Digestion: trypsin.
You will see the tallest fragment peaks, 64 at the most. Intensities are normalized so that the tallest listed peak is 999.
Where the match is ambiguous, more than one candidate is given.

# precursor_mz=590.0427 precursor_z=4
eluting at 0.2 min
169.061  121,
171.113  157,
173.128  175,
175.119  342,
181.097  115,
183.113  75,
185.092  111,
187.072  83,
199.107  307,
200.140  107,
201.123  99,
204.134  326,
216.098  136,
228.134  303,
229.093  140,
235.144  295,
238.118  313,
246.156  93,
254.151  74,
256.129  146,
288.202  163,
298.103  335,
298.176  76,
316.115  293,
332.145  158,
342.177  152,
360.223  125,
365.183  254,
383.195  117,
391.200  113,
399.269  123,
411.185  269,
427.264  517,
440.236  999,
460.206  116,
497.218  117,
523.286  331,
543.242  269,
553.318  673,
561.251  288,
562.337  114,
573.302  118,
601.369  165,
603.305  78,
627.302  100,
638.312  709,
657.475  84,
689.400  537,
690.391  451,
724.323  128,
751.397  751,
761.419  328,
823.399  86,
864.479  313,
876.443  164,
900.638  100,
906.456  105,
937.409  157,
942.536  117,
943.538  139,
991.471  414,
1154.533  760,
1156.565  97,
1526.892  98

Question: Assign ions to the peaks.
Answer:
175.12  y1 +R
246.16  y2 +A
440.24  y4 +GH
553.32  y5 +L
761.42  y7 +AH
876.44  y8 +D
991.47  y9 +D
1154.53  y10 +Y
627.30  y11++ +V
200.14  b2 +KA
427.26  b4 +NI
689.40  b6 +YV
906.46  b8 +C(+57.02)G
183.11  b2-NH3
573.30  b5-NH3
399.27  a4
238.12  internal-GPT-H2O
256.13  internal-GPT
298.18  internal-PTV
391.20  internal-NIY

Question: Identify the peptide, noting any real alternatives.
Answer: KANIYVC(+57.02)GPTVYDDAHLGHAR - 99%

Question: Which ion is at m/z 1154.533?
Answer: m/z 1154.533 is due to y10, that is, the last 10 residues (YDDAHLGHAR), charge 1+.